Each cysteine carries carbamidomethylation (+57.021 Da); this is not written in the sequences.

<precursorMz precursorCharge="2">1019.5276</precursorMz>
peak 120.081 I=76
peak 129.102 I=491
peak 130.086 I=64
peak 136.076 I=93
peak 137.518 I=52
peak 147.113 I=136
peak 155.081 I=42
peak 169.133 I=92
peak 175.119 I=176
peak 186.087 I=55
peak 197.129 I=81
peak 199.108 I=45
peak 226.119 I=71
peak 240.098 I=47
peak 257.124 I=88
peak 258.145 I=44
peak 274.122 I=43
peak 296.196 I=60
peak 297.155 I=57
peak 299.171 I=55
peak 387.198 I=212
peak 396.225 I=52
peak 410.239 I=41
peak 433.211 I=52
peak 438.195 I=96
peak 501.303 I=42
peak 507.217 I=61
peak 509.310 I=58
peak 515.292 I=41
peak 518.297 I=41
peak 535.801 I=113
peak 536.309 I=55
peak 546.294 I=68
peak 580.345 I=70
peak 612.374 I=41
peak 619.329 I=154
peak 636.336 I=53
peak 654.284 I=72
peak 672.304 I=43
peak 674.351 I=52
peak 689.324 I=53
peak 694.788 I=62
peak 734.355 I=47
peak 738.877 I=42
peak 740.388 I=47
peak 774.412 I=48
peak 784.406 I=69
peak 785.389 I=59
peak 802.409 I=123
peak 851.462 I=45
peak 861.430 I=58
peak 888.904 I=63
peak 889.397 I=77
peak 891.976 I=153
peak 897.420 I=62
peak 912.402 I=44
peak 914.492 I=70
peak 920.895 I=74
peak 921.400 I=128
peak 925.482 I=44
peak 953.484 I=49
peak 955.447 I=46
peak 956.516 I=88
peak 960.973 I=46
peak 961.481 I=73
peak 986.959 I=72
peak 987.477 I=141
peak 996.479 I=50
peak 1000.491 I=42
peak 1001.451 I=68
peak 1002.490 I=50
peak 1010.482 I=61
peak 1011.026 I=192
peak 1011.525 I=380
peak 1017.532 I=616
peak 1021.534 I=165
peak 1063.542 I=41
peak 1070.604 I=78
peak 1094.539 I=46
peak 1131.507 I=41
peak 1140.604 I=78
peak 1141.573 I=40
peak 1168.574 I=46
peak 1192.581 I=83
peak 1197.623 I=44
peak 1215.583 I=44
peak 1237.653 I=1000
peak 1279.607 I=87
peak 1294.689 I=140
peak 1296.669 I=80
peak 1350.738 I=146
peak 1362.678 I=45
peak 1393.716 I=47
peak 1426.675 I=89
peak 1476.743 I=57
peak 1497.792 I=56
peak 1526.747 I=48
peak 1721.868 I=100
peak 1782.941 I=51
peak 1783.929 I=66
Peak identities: 147.113 y1 +K, 734.355 y6, 1192.581 y10, 1279.607 y11 +S, 1426.675 y12 +F, 1721.868 y15 +PVV, 861.430 y15++, 925.482 y16++ +K, 612.374 b6, 129.102 y1-H2O, 130.086 y1-NH3, 258.145 y2-H2O, 1362.678 y12-CH4SO, 299.171 b3-H2O, 396.225 b4-H2O, 120.081 immonium F
Peptide candidates: {"STKPVVFSPTLM(+15.99)LTDEEK": "fairly confident"}
Elemental formula: C90H148N20O31S; Theoretical neutral mass: 2037.0340 Da; Precursor error: +3.3 ppm; Intensity explained: 16%; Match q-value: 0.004; Organism: Homo sapiens

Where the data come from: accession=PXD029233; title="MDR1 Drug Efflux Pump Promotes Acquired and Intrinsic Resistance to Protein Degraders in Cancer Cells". Source organism: Homo sapiens. Experimental condition: strain: SUM159; material: cancer cells; resistance: MZ1-resistant; extract: total proteome. Digestion was done with trypsin. Fragmentation technique: HCD.